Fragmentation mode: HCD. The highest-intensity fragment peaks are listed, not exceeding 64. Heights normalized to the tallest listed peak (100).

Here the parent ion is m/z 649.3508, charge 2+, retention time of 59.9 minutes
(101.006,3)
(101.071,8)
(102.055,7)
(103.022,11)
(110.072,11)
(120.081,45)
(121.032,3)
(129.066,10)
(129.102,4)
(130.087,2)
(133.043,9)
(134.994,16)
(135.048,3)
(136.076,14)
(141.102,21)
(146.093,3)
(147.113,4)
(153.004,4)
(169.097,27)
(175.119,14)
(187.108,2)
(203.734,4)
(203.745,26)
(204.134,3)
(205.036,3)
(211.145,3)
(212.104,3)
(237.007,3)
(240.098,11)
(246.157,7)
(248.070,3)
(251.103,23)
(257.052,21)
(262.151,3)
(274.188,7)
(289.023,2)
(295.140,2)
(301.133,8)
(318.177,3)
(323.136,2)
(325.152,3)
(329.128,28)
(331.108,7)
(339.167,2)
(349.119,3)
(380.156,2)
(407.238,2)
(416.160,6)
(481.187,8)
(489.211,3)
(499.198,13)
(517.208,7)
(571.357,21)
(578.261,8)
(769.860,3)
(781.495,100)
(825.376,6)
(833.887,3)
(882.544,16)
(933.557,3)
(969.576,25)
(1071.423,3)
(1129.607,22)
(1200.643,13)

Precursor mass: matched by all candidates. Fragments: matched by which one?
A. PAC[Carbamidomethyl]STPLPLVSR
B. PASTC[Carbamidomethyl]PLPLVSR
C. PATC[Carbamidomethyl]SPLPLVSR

A, PAC[Carbamidomethyl]STPLPLVSR. Number of matched b and y ions: 12 for A, 8 for B and 8 for C.

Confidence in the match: near certain
Peak identities: 175.12 -> y1, 262.15 -> y2, 571.36 -> y5, 781.50 -> y7, 882.54 -> y8, 969.58 -> y9, 1129.61 -> y10, 1200.64 -> y11, 169.10 -> b2, 329.13 -> b3, 416.16 -> b4, 517.21 -> b5, 499.20 -> b5-H2O, 141.10 -> a2, 301.13 -> a3, 489.21 -> a5, 187.11 -> internal VS, 211.15 -> internal PL, 248.07 -> internal C[Carbamidomethyl]S, 331.11 -> internal C[Carbamidomethyl]ST-H2O, 349.12 -> internal C[Carbamidomethyl]ST, 133.04 -> C(cam) immonium